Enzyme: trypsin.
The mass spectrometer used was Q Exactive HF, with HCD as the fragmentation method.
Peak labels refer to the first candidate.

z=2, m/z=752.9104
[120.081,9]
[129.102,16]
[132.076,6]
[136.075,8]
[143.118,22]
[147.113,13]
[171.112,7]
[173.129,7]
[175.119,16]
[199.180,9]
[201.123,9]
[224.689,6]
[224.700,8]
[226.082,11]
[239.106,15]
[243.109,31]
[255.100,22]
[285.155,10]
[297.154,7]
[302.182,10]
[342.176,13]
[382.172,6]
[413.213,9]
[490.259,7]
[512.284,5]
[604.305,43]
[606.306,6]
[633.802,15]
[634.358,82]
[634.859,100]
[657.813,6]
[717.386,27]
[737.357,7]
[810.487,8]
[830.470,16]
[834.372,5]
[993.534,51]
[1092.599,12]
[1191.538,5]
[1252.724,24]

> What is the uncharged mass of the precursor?
1503.806 Da, obtained as 2 × (m/z − 1.00728).

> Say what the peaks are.
y10 (993.534); y7 (604.305); y8 (717.386); a2 (143.118); y1-H2O (129.102); y9 (830.470); internal NQV (342.176); y1 (147.113); y11 (1092.599); b3 (285.155); b4 (413.213); imm. Y (136.075); y5 (490.259); b2 (171.112); b5 (512.284)

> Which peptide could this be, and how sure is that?
1) GINQVYIIGGGGTQK [99%]

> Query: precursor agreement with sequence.
The calculated m/z is 752.9095, so the error is +1.1 ppm.

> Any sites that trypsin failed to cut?
No missed sites.